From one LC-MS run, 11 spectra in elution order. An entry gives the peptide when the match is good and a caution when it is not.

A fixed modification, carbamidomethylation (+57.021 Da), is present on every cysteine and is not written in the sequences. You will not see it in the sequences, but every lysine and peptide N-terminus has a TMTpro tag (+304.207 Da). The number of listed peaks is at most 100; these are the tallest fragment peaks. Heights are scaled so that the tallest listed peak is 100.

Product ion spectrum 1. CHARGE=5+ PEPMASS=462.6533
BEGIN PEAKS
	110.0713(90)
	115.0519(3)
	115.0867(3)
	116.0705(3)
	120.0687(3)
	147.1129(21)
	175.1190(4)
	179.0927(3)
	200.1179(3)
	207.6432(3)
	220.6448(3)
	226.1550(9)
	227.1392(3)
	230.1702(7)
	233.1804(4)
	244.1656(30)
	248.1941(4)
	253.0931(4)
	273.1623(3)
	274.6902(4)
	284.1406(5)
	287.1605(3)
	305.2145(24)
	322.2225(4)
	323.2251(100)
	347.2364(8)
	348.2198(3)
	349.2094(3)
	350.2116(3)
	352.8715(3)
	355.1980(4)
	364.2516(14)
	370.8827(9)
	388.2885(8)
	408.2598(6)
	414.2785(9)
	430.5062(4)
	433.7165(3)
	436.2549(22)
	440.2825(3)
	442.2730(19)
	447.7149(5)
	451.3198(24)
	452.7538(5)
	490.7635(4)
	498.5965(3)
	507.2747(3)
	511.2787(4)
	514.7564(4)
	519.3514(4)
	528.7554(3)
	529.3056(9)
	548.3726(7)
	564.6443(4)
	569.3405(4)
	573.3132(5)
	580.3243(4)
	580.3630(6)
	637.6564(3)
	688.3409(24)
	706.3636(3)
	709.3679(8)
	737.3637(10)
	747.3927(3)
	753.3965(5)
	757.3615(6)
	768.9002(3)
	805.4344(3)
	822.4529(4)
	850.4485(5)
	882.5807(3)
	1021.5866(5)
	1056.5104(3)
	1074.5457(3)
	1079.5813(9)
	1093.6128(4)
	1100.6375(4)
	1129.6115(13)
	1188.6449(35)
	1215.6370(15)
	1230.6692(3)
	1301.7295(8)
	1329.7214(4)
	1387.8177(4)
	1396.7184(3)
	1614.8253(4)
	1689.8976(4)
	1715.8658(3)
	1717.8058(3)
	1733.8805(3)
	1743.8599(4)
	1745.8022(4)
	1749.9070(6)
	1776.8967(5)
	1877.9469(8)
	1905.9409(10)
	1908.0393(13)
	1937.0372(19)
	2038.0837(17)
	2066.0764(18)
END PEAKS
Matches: unidentified
Observed mass: 2308.230 Da

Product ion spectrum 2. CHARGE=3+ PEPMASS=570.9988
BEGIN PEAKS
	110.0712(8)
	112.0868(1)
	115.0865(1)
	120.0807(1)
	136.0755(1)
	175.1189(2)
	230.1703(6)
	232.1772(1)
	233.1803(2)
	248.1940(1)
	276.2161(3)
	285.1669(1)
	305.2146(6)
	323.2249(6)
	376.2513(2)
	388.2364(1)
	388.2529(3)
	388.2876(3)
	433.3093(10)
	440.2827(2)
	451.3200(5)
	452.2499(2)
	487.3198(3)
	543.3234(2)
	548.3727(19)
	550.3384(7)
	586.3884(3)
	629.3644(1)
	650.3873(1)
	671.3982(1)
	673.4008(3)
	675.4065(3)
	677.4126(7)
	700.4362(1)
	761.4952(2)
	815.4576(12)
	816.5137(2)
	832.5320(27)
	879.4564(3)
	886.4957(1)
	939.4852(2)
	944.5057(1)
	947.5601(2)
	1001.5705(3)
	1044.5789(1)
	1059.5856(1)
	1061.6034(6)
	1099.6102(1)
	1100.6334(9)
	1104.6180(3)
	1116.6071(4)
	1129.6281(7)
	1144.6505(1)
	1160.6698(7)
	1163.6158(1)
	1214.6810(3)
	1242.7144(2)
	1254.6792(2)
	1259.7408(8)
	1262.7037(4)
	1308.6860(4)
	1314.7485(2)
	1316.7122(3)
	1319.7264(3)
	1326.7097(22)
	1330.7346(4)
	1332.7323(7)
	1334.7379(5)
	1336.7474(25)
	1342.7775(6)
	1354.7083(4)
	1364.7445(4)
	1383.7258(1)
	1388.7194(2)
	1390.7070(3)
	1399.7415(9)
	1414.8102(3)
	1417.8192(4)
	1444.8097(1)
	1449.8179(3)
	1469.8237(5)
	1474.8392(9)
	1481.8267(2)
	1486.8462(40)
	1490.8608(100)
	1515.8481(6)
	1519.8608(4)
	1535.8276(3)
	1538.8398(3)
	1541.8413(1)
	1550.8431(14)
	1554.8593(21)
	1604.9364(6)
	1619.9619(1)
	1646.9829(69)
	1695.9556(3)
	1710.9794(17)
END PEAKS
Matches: unidentified
Observed mass: 1709.975 Da

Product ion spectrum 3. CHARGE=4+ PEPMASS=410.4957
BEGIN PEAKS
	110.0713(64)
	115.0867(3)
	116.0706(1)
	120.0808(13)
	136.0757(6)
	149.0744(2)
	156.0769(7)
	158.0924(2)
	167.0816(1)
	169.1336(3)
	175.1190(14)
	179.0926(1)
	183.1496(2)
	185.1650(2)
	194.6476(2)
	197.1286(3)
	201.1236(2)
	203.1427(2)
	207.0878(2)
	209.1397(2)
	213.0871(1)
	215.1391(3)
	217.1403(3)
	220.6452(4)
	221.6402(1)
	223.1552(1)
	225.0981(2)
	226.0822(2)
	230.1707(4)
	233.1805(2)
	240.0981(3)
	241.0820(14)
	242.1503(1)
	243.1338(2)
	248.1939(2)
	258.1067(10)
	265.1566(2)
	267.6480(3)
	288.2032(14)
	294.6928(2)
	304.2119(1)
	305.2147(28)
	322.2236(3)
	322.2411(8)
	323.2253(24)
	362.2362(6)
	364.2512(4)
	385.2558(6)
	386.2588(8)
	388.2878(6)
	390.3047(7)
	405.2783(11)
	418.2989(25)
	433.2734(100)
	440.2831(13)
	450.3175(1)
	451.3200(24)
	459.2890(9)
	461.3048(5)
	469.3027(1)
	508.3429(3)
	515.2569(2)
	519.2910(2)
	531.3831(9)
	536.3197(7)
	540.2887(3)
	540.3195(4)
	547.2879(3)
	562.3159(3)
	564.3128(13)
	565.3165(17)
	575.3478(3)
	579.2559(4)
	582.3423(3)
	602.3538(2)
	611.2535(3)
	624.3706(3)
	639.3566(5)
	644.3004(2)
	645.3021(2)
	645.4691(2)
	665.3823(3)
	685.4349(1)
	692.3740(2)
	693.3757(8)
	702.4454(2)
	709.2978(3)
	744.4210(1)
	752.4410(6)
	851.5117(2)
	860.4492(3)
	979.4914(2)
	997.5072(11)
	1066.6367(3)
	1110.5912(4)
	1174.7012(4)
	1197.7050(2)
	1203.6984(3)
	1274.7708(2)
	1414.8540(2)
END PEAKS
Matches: no peptide assigned
Observed mass: 1637.954 Da

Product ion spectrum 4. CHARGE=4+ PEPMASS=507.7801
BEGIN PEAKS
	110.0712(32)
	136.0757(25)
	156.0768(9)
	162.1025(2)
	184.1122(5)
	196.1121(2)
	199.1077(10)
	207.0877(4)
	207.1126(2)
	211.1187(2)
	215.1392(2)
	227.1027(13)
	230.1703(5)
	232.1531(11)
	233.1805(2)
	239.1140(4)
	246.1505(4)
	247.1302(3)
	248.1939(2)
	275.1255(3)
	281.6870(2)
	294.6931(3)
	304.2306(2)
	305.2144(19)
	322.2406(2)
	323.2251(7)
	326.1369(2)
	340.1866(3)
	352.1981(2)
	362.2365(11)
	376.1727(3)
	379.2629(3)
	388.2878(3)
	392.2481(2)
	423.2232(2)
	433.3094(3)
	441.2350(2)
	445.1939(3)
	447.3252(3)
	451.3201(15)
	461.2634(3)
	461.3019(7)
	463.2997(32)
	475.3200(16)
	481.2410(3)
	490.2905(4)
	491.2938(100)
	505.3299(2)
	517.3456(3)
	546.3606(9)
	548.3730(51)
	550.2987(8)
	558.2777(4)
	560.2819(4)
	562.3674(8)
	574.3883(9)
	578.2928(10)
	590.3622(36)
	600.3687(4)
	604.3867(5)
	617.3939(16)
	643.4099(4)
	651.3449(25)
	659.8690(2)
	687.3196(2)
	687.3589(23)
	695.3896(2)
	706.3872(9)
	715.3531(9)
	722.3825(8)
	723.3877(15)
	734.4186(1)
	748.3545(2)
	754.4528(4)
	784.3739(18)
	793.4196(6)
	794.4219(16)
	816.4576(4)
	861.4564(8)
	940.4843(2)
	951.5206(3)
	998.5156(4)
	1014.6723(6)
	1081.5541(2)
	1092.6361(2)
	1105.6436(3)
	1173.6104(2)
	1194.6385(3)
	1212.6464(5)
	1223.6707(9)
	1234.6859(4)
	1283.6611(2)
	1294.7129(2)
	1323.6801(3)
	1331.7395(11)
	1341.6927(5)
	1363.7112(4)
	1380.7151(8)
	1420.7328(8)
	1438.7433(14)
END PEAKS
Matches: not identified
Observed mass: 2027.091 Da

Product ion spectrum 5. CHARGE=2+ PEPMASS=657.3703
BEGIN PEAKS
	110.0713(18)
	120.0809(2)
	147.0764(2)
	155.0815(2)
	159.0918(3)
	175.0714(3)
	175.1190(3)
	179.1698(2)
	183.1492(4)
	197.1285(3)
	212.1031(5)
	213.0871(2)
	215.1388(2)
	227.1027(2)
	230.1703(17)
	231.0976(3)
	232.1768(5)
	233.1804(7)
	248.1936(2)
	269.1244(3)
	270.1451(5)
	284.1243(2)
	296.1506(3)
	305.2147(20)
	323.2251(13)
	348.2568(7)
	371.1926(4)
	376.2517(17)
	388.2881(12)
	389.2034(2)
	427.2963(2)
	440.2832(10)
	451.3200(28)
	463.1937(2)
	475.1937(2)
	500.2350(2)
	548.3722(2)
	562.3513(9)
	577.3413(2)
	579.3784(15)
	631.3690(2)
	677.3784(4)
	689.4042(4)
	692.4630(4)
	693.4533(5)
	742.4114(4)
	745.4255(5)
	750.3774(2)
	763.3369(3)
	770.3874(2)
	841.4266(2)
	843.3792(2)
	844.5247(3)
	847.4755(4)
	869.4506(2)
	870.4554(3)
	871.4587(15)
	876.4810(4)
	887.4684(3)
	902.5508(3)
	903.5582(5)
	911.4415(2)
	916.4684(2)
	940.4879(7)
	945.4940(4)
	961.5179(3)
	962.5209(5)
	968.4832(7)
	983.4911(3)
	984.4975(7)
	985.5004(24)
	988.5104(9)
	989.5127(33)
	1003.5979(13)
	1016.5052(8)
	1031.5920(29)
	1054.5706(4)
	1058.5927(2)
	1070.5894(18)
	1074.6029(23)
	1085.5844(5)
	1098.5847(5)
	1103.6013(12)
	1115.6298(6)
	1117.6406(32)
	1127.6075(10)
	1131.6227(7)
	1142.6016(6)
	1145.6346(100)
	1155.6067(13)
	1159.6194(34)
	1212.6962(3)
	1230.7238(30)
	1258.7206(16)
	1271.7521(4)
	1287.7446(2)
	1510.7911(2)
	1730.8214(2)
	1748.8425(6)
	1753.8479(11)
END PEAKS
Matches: unassigned
Observed mass: 1312.726 Da

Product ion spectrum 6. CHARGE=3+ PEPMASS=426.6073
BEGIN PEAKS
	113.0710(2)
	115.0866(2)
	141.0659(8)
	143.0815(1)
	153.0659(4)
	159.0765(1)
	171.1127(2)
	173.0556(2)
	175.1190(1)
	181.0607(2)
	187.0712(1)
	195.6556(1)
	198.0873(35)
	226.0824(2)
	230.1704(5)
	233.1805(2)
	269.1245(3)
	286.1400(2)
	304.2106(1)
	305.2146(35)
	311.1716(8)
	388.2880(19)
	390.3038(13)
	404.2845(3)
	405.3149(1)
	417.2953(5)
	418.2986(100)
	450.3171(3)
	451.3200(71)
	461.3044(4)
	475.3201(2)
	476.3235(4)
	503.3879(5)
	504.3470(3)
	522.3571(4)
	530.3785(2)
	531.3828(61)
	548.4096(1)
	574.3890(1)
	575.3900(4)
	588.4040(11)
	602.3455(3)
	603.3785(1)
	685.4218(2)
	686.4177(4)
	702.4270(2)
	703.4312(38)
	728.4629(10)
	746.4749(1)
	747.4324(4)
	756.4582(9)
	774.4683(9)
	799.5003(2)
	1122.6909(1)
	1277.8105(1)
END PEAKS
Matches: not identified
Observed mass: 1276.800 Da

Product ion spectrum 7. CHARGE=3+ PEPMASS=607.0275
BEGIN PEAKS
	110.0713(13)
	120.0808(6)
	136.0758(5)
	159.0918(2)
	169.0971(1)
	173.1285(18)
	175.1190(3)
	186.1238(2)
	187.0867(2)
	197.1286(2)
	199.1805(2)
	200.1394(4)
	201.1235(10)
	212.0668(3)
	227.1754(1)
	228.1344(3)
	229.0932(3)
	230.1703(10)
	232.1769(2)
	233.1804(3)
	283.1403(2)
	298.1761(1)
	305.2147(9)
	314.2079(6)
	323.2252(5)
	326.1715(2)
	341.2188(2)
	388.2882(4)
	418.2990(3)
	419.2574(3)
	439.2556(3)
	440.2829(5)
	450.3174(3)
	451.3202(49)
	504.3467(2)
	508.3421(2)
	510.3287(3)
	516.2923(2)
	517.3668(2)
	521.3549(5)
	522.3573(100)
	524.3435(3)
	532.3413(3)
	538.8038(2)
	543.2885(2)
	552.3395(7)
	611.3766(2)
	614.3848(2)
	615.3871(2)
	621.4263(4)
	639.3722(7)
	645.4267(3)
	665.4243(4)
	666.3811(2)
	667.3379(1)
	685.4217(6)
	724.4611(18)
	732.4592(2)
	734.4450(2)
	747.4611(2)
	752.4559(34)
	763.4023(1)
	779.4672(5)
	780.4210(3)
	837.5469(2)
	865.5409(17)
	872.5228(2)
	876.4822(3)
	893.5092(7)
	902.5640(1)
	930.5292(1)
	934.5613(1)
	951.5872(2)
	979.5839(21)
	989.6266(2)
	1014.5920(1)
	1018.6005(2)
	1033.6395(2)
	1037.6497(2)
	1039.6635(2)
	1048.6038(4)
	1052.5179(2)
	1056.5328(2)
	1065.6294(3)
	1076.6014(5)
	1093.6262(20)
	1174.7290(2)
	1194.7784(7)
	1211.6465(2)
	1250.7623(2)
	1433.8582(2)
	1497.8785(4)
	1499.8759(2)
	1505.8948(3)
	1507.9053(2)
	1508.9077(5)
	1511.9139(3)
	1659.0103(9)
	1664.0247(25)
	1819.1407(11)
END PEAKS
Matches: no confident match
Observed mass: 1818.061 Da

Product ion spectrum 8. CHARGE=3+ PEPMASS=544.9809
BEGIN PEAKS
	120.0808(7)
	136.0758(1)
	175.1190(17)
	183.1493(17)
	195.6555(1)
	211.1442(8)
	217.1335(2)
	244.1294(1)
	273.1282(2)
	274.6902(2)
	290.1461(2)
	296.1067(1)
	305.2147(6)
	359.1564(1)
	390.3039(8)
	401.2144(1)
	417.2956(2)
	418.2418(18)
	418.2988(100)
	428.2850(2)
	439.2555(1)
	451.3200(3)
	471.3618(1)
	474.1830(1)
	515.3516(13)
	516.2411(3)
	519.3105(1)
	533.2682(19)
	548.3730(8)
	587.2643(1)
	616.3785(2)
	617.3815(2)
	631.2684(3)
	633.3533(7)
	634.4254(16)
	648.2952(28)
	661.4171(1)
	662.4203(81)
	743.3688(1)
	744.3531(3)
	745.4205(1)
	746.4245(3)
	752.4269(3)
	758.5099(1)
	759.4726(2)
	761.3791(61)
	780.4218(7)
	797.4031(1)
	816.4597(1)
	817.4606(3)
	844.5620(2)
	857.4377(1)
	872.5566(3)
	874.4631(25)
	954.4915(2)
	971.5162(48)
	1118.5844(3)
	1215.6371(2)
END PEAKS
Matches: no peptide assigned
Observed mass: 1631.921 Da

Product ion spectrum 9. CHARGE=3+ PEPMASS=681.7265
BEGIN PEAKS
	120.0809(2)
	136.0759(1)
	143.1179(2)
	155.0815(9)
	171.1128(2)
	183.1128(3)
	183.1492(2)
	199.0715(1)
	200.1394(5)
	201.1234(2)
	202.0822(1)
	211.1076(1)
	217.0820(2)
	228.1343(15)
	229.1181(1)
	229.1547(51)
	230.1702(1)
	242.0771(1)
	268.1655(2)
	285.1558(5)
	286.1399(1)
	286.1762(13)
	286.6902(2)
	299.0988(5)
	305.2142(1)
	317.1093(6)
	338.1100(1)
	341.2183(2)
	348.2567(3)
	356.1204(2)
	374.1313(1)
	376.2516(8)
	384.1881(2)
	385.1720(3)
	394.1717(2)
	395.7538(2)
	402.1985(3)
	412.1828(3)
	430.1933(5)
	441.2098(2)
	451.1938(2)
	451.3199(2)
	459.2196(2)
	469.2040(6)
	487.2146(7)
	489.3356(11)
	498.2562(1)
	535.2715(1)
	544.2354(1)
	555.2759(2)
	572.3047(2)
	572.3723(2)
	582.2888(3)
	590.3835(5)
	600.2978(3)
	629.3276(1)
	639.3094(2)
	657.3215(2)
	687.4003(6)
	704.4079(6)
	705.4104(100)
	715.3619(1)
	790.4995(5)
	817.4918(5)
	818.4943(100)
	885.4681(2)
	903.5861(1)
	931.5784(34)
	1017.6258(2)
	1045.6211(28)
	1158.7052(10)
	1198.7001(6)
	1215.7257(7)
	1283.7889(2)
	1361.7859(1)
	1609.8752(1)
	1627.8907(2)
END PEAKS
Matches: none found
Observed mass: 2042.158 Da

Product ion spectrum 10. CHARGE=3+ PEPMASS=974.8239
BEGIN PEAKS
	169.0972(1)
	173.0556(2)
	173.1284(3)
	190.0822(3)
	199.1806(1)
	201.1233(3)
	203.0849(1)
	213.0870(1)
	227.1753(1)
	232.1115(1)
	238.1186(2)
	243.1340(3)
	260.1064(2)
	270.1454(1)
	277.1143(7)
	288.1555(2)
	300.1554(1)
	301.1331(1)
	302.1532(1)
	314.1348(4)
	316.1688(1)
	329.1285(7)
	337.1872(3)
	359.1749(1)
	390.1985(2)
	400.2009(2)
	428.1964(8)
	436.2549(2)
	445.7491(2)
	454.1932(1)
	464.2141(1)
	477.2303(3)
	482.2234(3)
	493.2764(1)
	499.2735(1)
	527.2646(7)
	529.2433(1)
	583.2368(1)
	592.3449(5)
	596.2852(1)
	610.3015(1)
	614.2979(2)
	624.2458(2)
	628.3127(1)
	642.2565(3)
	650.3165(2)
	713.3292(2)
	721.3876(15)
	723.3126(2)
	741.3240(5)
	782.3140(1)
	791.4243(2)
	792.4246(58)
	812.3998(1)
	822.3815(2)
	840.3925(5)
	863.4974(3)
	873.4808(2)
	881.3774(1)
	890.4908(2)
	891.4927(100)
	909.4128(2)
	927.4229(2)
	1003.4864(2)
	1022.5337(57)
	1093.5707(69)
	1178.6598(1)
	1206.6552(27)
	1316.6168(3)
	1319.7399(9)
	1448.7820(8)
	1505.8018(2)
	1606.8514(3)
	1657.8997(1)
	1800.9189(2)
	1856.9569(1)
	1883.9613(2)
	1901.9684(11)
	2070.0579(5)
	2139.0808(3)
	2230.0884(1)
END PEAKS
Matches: no peptide assigned
Observed mass: 2921.450 Da

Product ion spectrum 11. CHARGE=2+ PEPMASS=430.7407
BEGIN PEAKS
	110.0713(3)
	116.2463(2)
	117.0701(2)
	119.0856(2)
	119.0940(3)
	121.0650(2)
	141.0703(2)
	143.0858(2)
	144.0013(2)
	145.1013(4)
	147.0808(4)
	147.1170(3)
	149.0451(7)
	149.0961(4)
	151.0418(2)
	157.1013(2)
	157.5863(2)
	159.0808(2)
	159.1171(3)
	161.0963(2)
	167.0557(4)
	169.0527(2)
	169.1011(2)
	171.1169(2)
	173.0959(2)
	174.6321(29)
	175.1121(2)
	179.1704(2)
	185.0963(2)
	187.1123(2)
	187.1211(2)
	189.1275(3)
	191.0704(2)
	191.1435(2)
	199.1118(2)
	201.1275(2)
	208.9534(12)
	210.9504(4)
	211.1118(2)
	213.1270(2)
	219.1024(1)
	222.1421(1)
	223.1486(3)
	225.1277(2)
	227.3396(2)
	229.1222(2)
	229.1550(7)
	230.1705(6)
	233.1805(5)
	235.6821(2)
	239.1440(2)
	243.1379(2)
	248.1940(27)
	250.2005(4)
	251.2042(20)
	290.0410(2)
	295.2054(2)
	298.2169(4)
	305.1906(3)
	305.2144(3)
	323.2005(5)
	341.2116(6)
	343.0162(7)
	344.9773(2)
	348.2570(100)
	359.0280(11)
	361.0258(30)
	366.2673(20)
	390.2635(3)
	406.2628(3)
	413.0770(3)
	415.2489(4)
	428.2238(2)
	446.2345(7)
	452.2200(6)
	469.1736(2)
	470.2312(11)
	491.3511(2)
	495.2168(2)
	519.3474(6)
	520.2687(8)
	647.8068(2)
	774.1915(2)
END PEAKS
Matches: none found
Observed mass: 859.467 Da

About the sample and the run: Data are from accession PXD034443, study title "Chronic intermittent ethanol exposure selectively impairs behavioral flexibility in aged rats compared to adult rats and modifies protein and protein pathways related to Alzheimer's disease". The sample comes from Rattus norvegicus. Sample details: material: hippocampus; time: young adult (8 weeks old at start); tmt mix: ethanol gavage and water gavage rats; fraction: 10. Digestion: trypsin. The instrument in this experiment was Q Exactive HF.